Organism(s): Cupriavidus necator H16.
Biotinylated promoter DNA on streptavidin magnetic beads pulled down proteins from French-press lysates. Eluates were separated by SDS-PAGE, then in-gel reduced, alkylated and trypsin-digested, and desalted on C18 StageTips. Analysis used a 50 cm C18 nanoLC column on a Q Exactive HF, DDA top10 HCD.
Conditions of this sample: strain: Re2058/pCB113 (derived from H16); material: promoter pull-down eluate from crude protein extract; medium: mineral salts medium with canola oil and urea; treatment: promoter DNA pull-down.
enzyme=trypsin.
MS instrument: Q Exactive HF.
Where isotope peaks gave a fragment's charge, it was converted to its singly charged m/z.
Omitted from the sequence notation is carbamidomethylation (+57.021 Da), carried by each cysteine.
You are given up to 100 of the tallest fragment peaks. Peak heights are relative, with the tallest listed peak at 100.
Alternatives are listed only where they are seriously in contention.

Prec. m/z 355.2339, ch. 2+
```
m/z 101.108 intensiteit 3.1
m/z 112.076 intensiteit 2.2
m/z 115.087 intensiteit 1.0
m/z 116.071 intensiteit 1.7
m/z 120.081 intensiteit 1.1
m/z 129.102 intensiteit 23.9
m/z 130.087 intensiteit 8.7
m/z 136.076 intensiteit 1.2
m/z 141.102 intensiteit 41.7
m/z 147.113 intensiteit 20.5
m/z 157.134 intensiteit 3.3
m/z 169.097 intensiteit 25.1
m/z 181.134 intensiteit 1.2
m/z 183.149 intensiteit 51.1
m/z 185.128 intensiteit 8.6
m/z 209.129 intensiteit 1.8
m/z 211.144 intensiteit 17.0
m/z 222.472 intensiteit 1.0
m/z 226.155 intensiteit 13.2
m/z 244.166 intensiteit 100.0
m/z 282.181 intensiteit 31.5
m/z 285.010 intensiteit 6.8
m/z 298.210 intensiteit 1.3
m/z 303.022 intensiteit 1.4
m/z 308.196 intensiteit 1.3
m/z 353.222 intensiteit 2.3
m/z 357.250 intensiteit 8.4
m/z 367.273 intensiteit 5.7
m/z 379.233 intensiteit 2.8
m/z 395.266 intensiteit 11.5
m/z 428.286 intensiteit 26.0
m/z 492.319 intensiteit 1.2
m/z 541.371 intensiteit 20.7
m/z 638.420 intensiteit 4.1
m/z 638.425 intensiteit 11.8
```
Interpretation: APIALPK
ID confidence: 99%
Formula: C34H60N8O8
Precursor error: -0.2 ppm
Share of listed intensity explained: 93%
Bond coverage: 6 of 6
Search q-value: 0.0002
Precursor neutral mass: 708.453 Da
Stretches of unproven order: none
Fragment matches:
244.166 y2
183.149 internal-PI-CO
141.102 a2
282.181 b3
428.286 y4
169.097 b2
129.102 y1-H2O
541.371 y5
147.113 y1
211.144 internal-PI
226.155 y2-H2O
638.425 y6
395.266 internal-PIAL
130.087 y1-NH3
185.128 internal-IA
357.250 y3
157.134 internal-IA-CO
101.108 immonium K
353.222 b4
298.210 internal-IAL
492.319 internal-PIALP